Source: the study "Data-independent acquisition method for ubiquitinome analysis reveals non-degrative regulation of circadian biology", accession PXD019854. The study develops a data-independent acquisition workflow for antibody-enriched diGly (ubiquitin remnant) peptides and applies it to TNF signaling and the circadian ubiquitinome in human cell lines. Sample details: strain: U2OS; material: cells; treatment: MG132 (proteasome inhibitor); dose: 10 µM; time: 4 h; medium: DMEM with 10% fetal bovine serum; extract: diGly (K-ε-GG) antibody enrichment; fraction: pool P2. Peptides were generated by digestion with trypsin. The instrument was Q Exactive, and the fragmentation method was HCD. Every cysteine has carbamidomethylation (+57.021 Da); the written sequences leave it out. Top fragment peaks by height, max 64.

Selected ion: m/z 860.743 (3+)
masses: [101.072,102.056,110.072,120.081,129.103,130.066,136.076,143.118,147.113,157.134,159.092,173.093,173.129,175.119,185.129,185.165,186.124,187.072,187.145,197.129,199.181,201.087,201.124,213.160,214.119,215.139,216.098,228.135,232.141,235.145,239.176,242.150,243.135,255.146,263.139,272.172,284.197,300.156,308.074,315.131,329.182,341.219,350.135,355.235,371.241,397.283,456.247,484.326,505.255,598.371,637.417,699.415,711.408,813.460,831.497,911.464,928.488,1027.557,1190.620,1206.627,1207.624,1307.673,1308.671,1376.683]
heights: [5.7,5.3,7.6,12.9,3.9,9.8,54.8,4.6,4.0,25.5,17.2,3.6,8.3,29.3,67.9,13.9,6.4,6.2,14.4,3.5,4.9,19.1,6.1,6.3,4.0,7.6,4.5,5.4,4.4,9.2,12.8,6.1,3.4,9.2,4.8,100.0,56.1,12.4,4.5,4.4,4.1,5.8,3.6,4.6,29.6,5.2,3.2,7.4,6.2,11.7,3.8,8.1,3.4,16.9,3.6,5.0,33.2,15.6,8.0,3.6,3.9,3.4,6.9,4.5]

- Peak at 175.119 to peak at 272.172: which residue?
  With a residue mass of 97.053, proline (P) matches the gap of 97.053.

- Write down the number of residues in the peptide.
  The peptide is 23 residues long.

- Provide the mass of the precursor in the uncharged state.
  Using (m/z − 1.00728) × 3, the mass is 2579.207 Da.

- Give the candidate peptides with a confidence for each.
  ALVIGGEACM[Oxidation]WGEYVDNTNLVPR, secure

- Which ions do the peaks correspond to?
  immonium E	102.056
immonium Y	136.076
a(2)	157.134
immonium W	159.092
int. EA-28	173.093
y(1)	175.119
b(2)	185.129
int. LV-28	185.165
y(3)(2+)	186.124
int. GE	187.072
int. VP	197.129
int. EA	201.087
int. LV	213.160
int. NT	216.098
int. NL	228.135
int. YV-28	235.145
y(2)-17	255.146
int. YV	263.139
y(2)	272.172
b(3)	284.197
int. CM[Oxidation]	308.074
int. GGEA	315.131
int. TNL	329.182
int. GEY	350.135
y(3)	371.241
b(4)	397.283
y(4)	484.326
y(5)	598.371
y(6)	699.415
b(8)	711.408
y(7)	813.460
y(8)-17	911.464
y(8)	928.488
y(9)	1027.557
y(10)	1190.620
y(12)	1376.683

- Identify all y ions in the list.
  y1, y2, y3, y4, y5, y6, y7, y8, y9, y10 and y12.

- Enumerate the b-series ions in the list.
  b2, b3, b4 and b8.

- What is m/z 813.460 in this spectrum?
  The identity of the m/z 813.460 peak is y(7): the last 7 residues (NTNLVPR), charge 1+.

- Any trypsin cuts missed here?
  No missed sites.